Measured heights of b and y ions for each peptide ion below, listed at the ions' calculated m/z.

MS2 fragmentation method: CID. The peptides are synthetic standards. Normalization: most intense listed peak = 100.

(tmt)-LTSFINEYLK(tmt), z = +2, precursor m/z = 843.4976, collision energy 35
- m/z 343.254 I 42 "b1+"
- m/z 376.276 I 68 "y1+"
- m/z 444.302 I 29 "b2+"
- m/z 489.360 I 44 "y2+"
- m/z 531.334 I 38 "b3+"
- m/z 652.423 I 88 "y3+"
- m/z 678.402 I 76 "b4+"
- m/z 781.466 I 33 "y4+"
- m/z 791.486 I 66 "b5+"
- m/z 895.509 I 100 "y5+"
- m/z 905.529 I 36 "b6+"
- m/z 1008.593 I 64 "y6+"
- m/z 1034.572 I 81 "b7+"
- m/z 1155.661 I 40 "y7+"
- m/z 1197.635 I 51 "b8+"
- m/z 1242.693 I 52 "y8+"
- m/z 1310.719 I 47 "b9+"
- m/z 1343.741 I 88 "y9+"

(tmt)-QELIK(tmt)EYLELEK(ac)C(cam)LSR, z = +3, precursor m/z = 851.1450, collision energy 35
- m/z 262.151 I 1 "y2+"
- m/z 358.229 I 9 "b1+"
- m/z 375.235 I 1 "y3+"
- m/z 474.253 I 8 "y7++"
- m/z 487.271 I 22 "b2+"
- m/z 535.266 I 8 "y4+"
- m/z 535.852 I 22 "b5++"
- m/z 600.355 I 80 "b3+"
- m/z 676.848 I 3 "y10++"
- m/z 681.905 I 56 "b7++"
- m/z 705.371 I 34 "y5+"
- m/z 713.440 I 17 "b4+"
- m/z 738.447 I 54 "b8++"
- m/z 741.369 I 5 "y11++"
- m/z 802.969 I 100 "b9++"
- m/z 834.414 I 23 "y6+"
- m/z 859.511 I 17 "b10++"
- m/z 919.998 I 19 "y12++"
- m/z 924.032 I 55 "b11++"
- m/z 947.498 I 29 "y7+"
- m/z 976.540 I 22 "y13++"
- m/z 1009.085 I 25 "b12++"
- m/z 1033.082 I 37 "y14++"
- m/z 1070.697 I 3 "b5+"
- m/z 1076.541 I 30 "y8+"
- m/z 1089.100 I 20 "b13++"
- m/z 1097.603 I 26 "y15++"
- m/z 1145.642 I 7 "b14++"
- m/z 1189.158 I 24 "b15++"
- m/z 1189.625 I 52 "y9+"
- m/z 1199.740 I 98 "b6+"
- m/z 1352.688 I 16 "y10+"
- m/z 1362.803 I 2 "b7+"
- m/z 1481.730 I 9 "y11+"
- m/z 1604.930 I 3 "b9+"
- m/z 1718.014 I 1 "b10+"
- m/z 1838.988 I 1 "y12+"

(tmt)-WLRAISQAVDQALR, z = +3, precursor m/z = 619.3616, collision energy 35
- m/z 343.221 I 5 "b3++"
- m/z 378.740 I 1 "b4++"
- m/z 416.250 I 2 "b1+"
- m/z 435.282 I 2 "b5++"
- m/z 478.798 I 2 "b6++"
- m/z 487.299 I 40 "y4+"
- m/z 529.334 I 5 "b2+"
- m/z 542.827 I 6 "b7++"
- m/z 578.345 I 14 "b8++"
- m/z 602.326 I 7 "y5+"
- m/z 627.880 I 9 "b9++"
- m/z 664.376 I 1 "y12++"
- m/z 685.435 I 100 "b3+"
- m/z 701.394 I 7 "y6+"
- m/z 720.918 I 4 "y13++"
- m/z 749.422 I 24 "b11++"
- m/z 772.431 I 9 "y7+"
- m/z 784.941 I 29 "b12++"
- m/z 841.483 I 11 "b13++"
- m/z 869.556 I 1 "b5+"
- m/z 900.490 I 2 "y8+"
- m/z 987.522 I 4 "y9+"
- m/z 1100.606 I 1 "y10+"
- m/z 1155.684 I 1 "b8+"
- m/z 1171.643 I 1 "y11+"

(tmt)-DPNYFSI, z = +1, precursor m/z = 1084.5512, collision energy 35
- m/z 345.197 I 34 "b1+"
- m/z 442.250 I 2 "b2+"
- m/z 529.266 I 2 "y4+"
- m/z 556.293 I 22 "b3+"
- m/z 719.356 I 75 "b4+"
- m/z 740.361 I 30 "y6+"
- m/z 866.425 I 100 "b5+"
- m/z 953.457 I 59 "b6+"

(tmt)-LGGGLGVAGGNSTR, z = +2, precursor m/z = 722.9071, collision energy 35
- m/z 276.167 I 2 "y2+"
- m/z 343.254 I 28 "b1+"
- m/z 363.199 I 3 "y3+"
- m/z 400.276 I 14 "b2+"
- m/z 457.297 I 12 "b3+"
- m/z 477.242 I 2 "y4+"
- m/z 514.319 I 19 "b4+"
- m/z 534.263 I 5 "y5+"
- m/z 591.284 I 21 "y6+"
- m/z 627.403 I 33 "b5+"
- m/z 662.322 I 29 "y7+"
- m/z 684.424 I 36 "b6+"
- m/z 761.390 I 8 "y8+"
- m/z 783.493 I 56 "b7+"
- m/z 818.411 I 39 "y9+"
- m/z 854.530 I 43 "b8+"
- m/z 911.551 I 15 "b9+"
- m/z 931.496 I 10 "y10+"
- m/z 968.573 I 10 "b10+"
- m/z 988.517 I 13 "y11+"
- m/z 1045.538 I 20 "y12+"
- m/z 1082.616 I 16 "b11+"
- m/z 1102.560 I 100 "y13+"
- m/z 1169.648 I 8 "b12+"
- m/z 1270.695 I 15 "b13+"

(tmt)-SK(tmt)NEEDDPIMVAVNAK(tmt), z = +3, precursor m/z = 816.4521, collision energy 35
- m/z 376.276 I 19 "y1+"
- m/z 447.313 I 9 "y2+"
- m/z 459.276 I 2 "b4++"
- m/z 481.289 I 1 "y7++"
- m/z 523.798 I 3 "b5++"
- m/z 561.356 I 15 "y3+"
- m/z 581.311 I 20 "b6++"
- m/z 586.357 I 2 "y9++"
- m/z 638.825 I 100 "b7++"
- m/z 643.871 I 4 "y10++"
- m/z 660.424 I 19 "y4+"
- m/z 674.460 I 1 "b2+"
- m/z 687.351 I 9 "b8++"
- m/z 701.384 I 3 "y11++"
- m/z 731.461 I 18 "y5+"
- m/z 743.893 I 27 "b9++"
- m/z 765.905 I 5 "y12++"
- m/z 788.503 I 7 "b3+"
- m/z 809.413 I 3 "b10++"
- m/z 830.530 I 8 "y6+"
- m/z 858.948 I 28 "b11++"
- m/z 894.466 I 41 "b12++"
- m/z 944.000 I 7 "b13++"
- m/z 961.570 I 5 "y7+"
- m/z 1001.022 I 3 "b14++"
- m/z 1036.540 I 12 "b15++"
- m/z 1046.588 I 2 "b5+"
- m/z 1074.654 I 1 "y8+"
- m/z 1161.615 I 2 "b6+"
- m/z 1171.707 I 21 "y9+"
- m/z 1276.642 I 3 "b7+"
- m/z 1286.734 I 4 "y10+"
- m/z 1401.761 I 2 "y11+"
- m/z 1486.779 I 1 "b9+"

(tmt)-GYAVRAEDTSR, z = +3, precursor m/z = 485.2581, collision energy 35
- m/z 175.119 I 4 "y1+"
- m/z 262.151 I 1 "y2+"
- m/z 363.199 I 37 "y3+"
- m/z 388.734 I 10 "b5++"
- m/z 450.255 I 3 "b2+"
- m/z 467.241 I 2 "y8++"
- m/z 478.226 I 4 "y4+"
- m/z 488.774 I 2 "b7++"
- m/z 521.292 I 11 "b3+"
- m/z 546.288 I 100 "b8++"
- m/z 596.812 I 8 "b9++"
- m/z 607.268 I 3 "y5+"
- m/z 620.361 I 6 "b4+"
- m/z 640.328 I 15 "b10++"
- m/z 678.305 I 9 "y6+"